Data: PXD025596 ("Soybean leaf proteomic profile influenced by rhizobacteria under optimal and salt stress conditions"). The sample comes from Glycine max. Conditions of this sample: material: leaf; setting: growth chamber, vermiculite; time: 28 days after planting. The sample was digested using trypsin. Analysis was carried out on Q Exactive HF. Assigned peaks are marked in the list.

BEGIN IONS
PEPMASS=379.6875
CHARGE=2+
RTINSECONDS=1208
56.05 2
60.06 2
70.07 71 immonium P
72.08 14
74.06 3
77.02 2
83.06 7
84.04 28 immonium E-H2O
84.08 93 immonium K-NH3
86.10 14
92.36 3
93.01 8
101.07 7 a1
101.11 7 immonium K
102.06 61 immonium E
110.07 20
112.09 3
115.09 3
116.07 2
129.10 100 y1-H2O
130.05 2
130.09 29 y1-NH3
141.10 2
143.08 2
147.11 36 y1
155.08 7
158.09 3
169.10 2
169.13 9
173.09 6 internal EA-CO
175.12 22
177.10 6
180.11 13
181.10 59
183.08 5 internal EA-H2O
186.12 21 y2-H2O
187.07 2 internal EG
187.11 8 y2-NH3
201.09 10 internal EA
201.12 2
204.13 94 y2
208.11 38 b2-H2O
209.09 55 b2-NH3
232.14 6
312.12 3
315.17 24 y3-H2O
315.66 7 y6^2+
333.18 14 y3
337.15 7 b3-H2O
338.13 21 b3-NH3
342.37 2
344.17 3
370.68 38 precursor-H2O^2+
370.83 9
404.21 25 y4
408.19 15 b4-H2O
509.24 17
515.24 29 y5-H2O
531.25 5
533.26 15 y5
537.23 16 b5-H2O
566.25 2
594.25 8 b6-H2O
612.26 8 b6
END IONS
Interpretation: QPEAEGK - 99%
Elemental formula: C31H51N9O13 | Precursor mass error: -0.2 ppm | Bond coverage: 6 of 6 | Measured neutral mass: 757.360 Da | Stretches of unproven order: none